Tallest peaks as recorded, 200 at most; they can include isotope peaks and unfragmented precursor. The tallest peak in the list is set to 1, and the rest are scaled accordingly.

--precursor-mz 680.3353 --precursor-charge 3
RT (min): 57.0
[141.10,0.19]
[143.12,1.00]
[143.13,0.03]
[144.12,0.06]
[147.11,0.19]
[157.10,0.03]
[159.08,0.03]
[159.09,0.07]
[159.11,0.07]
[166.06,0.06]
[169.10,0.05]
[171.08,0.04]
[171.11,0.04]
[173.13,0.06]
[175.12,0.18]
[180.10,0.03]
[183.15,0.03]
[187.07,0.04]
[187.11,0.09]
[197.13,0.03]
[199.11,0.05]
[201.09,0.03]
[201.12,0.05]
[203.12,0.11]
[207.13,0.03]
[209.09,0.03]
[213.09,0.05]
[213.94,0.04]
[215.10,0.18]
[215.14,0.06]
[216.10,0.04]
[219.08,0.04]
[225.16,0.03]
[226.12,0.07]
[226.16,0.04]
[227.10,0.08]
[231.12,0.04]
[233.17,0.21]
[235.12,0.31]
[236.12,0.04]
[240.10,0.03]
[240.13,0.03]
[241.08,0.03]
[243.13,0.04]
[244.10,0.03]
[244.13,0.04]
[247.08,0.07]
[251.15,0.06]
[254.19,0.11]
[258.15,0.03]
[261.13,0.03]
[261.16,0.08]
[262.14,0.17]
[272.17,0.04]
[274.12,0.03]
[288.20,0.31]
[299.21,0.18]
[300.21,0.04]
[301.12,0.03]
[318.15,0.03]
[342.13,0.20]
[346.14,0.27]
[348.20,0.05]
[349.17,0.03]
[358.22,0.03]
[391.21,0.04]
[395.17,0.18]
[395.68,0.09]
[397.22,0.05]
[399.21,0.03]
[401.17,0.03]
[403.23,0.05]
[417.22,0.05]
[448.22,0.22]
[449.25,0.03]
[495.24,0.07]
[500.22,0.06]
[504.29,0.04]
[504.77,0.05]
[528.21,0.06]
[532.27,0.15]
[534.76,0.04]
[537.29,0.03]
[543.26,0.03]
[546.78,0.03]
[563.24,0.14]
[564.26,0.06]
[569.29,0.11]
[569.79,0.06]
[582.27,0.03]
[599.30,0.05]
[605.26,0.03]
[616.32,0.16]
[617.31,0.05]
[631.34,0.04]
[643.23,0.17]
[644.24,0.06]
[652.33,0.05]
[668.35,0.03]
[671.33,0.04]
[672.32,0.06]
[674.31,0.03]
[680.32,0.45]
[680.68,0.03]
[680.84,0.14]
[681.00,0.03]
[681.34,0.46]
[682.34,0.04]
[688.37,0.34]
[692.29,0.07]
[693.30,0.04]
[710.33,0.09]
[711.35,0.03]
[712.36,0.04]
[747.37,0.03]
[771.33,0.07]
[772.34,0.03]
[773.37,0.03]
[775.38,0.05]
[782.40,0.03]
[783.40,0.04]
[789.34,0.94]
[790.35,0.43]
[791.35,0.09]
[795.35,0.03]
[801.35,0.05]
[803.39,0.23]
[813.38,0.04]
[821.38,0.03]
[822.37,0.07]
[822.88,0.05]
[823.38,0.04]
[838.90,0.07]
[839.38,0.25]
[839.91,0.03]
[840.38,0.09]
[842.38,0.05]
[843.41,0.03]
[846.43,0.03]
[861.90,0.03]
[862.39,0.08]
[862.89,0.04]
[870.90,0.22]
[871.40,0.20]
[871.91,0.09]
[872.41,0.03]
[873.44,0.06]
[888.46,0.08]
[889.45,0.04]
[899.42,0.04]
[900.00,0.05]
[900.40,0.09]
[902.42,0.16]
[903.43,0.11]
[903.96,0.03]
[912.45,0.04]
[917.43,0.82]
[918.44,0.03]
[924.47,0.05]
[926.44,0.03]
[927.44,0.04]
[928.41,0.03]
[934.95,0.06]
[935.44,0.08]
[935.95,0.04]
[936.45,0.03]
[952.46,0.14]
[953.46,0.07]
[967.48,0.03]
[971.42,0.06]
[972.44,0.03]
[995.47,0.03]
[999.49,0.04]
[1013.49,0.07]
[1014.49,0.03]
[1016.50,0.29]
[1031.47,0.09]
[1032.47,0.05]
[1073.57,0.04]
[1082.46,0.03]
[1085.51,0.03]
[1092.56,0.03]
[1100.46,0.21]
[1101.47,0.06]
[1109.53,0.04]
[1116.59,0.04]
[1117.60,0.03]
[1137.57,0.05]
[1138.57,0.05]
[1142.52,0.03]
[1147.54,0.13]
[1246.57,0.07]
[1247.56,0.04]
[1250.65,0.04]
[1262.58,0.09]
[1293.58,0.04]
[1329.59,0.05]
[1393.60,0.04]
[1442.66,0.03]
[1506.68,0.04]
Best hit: (cam)-IKPHLM(ox)SQELPEDWDK (moderate)
Peak labels:
143.12,a1
789.34,y6
790.35,y6 M+1
870.90,y14 2+
448.22,y3
342.13,internal-PED
871.40,y14 2+ M+1
141.10,b2-H2O 2+
147.11,y1
299.21,b2
395.17,y6 2+
643.23,internal-PEDWD
262.14,y2
902.42,y7
563.24,y4
569.29,b9 2+
903.43,y7 M+1
395.68,y6 2+ M+1
1031.47,y8
791.35,y6 M+2
871.91,y14 2+ M+2
710.33,internal-PHLM(ox)SQ
862.39,y14-NH3 2+
692.29,y5
822.37,y13 2+
495.24,internal-PHLM(ox)
159.09,imm(W)
771.33,y6-H2O
838.90,y14-CH4SO 2+
1246.57,y10
144.12,a1 M+1
644.24,internal-PEDWD M+1
569.79,b9 2+ M+1
934.95,y15 2+
528.21,internal-PEDW
348.20,internal-PHL
1032.47,y8 M+1
822.88,y13 2+ M+1
1137.57,b9
504.77,b8 2+
617.31,b10-NH3 2+
1329.59,y11-CH4SO
1138.57,b9 M+1
397.22,b6 2+
693.30,y5 M+1
813.38,y13-H2O 2+
244.13,y2-H2O
1250.65,b10
216.10,y3-NH3 2+
823.38,y13 2+ M+2
300.21,b2 M+1
171.11,b1
862.89,y14-NH3 2+ M+1
1247.56,y10 M+1
1393.60,y11
1506.68,y12
926.44,y15-NH3 2+
582.27,internal-PHLM(ox)S
861.90,y14-H2O 2+
872.41,y14 2+ M+3
1142.52,y9-NH3

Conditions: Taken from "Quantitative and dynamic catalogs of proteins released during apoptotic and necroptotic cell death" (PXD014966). The biological material was derived from Homo sapiens. Conditions of this sample: time: 7 h; method: label-free. Enzyme: trypsin. Fragmentation was carried out by HCD.